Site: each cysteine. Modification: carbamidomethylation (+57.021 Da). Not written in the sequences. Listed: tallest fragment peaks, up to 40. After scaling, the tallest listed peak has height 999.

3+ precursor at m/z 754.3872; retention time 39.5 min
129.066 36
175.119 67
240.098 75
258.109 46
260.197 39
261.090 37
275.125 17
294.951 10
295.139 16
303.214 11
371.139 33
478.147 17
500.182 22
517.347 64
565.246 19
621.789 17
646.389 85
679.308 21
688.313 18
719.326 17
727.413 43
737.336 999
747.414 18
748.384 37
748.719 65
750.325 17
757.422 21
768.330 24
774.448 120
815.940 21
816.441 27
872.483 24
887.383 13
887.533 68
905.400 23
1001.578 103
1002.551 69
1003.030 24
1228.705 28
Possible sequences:
* EQMELHHQNLNLQETLKR 0.99
PTMs: none | Elemental formula: C95H157N31O31S | Theoretical neutral mass: 2260.1382 Da | Precursor mass error: +0.7 ppm | Matched intensity: 47% | Source protein: Oxidized low-density lipoprotein receptor 1 (OLR1, P78380) | Location: 119-136 | Organism: Homo sapiens | Measured neutral mass: 2260.140 Da
Labelled peaks: 175.12 y1+ | 303.21 y2+ | 517.35 y4+ | 646.39 y5+ | 774.45 y6+ | 887.53 y7+ | 1001.58 y8+ | 1228.71 y10+ | 747.41 y12++ | 815.94 y13++ | 872.48 y14++ | 258.11 b2+ | 768.33 b6+ | 905.40 b7+ | 757.42 y6-NH3+ | 240.10 b2-H2O+ | 371.14 b3-H2O+ | 500.18 b4-H2O+ | 750.33 b6-H2O+ | 887.38 b7-H2O+ | 565.25 b9-H2O++ | 621.79 b10-H2O++ | 679.31 b11-NH3++ | 748.38 p-H2O+++ | 748.72 p-NH3+++ | 261.09 internal-ME | 275.13 internal-HH | 816.44 y13++ iso1

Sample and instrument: Species: Homo sapiens. The peptides result from digestion with trypsin. How were the ions fragmented? By HCD.